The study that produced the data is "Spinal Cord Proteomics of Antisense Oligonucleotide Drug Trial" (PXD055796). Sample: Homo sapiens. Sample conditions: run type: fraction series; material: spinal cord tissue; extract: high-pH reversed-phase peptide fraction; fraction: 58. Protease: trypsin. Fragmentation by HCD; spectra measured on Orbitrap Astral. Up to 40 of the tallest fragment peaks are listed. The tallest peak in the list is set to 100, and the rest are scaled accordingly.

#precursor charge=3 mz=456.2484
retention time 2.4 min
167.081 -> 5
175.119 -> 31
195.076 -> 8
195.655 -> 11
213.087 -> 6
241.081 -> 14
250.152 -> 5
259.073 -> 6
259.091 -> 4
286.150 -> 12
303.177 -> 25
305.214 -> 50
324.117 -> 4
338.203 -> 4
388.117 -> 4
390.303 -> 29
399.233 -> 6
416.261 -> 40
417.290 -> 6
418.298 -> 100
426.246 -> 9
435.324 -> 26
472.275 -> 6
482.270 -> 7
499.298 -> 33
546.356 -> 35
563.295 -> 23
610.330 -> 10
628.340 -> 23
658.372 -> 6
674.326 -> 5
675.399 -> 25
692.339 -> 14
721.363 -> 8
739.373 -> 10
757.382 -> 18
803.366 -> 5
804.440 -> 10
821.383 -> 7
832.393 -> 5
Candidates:
1. (+304.21)-LQEEM(+15.99)LQR	99%
PTMs: a TMTpro tag on the N-terminus and oxidation on M5; Formula: C51[13C]7H100N14[15N]2O19S; Monoisotopic mass: 1365.7247 Da; Error: -1.0 ppm; From protein: Vimentin (VIM, P08670); Residues: 189-196; Organism: Homo sapiens
Labelled peaks: 418.298 (b1) | 305.214 (cleaved tag) | 416.261 (y3) | 546.356 (b2) | 499.298 (y4-CH4SO) | 175.119 (y1) | 390.303 (a1) | 675.399 (b3) | 303.177 (y2) | 628.340 (y5-CH4SO) | 563.295 (y4) | 757.382 (y6-CH4SO) | 241.081 (internal-EE-H2O) | 692.339 (y5) | 286.150 (y2-NH3) | 804.440 (b4) | 821.383 (y6) | 658.372 (b3-NH3) | 399.233 (y3-NH3) | 674.326 (y5-H2O) | 803.366 (y6-H2O) | 259.091 (internal-EE)